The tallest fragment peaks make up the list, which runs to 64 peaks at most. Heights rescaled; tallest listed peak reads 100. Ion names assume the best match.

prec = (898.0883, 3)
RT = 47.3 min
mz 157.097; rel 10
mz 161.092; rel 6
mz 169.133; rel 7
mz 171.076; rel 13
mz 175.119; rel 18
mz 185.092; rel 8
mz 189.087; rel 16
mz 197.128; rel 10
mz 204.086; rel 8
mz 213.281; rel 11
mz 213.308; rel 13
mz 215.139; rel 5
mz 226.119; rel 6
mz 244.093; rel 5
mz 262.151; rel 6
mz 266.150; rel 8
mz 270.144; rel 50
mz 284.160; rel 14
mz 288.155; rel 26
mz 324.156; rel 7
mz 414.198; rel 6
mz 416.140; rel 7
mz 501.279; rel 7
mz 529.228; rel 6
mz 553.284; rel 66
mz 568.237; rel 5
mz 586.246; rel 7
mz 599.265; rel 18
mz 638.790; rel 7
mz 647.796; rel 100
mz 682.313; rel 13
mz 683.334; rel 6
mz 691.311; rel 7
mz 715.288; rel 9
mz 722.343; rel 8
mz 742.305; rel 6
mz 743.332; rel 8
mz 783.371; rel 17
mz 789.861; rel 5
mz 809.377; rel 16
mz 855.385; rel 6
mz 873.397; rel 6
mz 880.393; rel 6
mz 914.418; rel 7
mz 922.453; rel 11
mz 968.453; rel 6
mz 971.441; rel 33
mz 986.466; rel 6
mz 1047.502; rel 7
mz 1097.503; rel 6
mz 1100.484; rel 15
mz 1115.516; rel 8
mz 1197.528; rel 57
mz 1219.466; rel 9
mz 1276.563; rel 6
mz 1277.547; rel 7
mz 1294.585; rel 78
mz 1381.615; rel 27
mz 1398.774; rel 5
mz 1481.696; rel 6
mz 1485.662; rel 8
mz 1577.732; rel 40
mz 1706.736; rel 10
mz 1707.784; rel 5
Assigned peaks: 175.119 -> y1 +R; 262.151 -> y2 +S; 553.284 -> y5 +PGH; 783.371 -> y7 +TE; 914.418 -> y8 +M; 971.441 -> y9 +G; 1100.484 -> y10 +E; 1197.528 -> y11 +P; 599.265 -> y11^2; 1294.585 -> y12 +P; 647.796 -> y12^2; 1381.615 -> y13 +S; 691.311 -> y13^2; 1577.732 -> y15 +PV; 189.087 -> b2 +TS; 288.155 -> b3 +V; 873.397 -> b10; 986.466 -> b11 +I; 1115.516 -> b12 +E; 1276.563 -> y12-H2O; 1277.547 -> y12-NH3; 638.790 -> y12-H2O^2; 682.313 -> y13-H2O^2; 171.076 -> b2-H2O; 270.144 -> b3-H2O; 683.334 -> b8-H2O; 855.385 -> b10-H2O; 1097.503 -> b12-H2O; 161.092 -> a2; 157.097 -> internal SP-CO; 169.133 -> internal PV-CO; 185.092 -> internal SP; 197.128 -> internal PV; 244.093 -> internal GGE; 266.150 -> internal PVS-H2O; 284.160 -> internal PVS; 324.156 -> internal PPE
What it could be:
* TSVLGGGEDGIEPVSPPEGMTEPGHSR | secure
Molecular formula: C112H178N32O43S
Calculated mass: 2691.2446 Da
Bond coverage: 15 of 26
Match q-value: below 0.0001
Organism: Homo sapiens
Measured neutral mass: 2691.243 Da
Order taken from the database: T1-S2, L4-G10, P13-V14, T21-E22, P23-H25

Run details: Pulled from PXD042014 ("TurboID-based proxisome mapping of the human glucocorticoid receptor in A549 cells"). The analysed material came from Homo sapiens. Recorded for this sample: strain: A549; material: cells; extract: streptavidin pull-down of biotinylated proteins. enzyme=trypsin. Instrument: Q Exactive HF; fragmentation: HCD.